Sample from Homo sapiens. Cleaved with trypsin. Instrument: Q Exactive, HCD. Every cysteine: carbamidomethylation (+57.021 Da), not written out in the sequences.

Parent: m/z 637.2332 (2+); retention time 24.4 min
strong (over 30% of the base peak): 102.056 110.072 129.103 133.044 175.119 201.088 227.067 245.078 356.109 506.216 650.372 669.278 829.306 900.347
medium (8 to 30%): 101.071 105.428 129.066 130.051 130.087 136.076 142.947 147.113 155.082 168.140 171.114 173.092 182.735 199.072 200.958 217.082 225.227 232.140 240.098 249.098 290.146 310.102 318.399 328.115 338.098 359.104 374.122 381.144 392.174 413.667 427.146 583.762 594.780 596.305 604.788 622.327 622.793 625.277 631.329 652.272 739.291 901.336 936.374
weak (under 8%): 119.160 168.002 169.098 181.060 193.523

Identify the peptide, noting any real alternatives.
1) EDEACYNCGR (prob. 99%)

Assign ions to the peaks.
669.278 = y5; 829.306 = y6; 506.216 = y4; 227.067 = b2-18; 900.347 = y7; 356.109 = b3-18; 102.056 = a1; 245.078 = b2; 133.044 = immonium C(cam); 175.119 = y1; 201.088 = internal-EA; 392.174 = y3; 427.146 = b4-18; 136.076 = immonium Y; 232.140 = y2; 217.082 = a2; 374.122 = b3; 173.092 = internal-EA-28

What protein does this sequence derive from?
Isoform 4 of CCHC-type zinc finger nucleic acid binding protein (CNBP, P62633-4), residues 71 to 80.